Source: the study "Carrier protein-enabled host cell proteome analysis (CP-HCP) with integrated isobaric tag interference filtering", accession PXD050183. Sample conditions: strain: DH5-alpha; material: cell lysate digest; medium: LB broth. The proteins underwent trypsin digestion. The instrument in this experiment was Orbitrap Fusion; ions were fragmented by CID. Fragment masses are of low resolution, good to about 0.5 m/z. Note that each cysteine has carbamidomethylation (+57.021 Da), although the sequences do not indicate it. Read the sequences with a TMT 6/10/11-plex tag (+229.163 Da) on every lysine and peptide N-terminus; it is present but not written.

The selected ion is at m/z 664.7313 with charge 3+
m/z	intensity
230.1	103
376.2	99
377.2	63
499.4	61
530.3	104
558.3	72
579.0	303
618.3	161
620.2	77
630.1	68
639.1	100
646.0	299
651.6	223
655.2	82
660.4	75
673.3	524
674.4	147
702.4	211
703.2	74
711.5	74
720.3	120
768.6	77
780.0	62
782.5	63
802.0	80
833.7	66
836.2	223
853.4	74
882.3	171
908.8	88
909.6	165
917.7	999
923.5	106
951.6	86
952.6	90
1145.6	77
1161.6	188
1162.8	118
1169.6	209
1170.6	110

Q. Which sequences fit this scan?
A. SIQDYPKPGILFR [0.99]

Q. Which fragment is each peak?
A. b4 (673.3), y8++ (579.0), b7++ (646.0), b11++ or b5 (836.2), y6 (702.4), b12++ (909.6), b4 M+1 (674.4), b4-H2O (655.2), y9++ (660.4), y6 M+1 (703.2), b3 (558.3), b10++ (780.0)

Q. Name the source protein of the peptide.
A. Adenine phosphoribosyltransferase (apt, Q8XD48), residues 17 to 29.

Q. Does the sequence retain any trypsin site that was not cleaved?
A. Zero.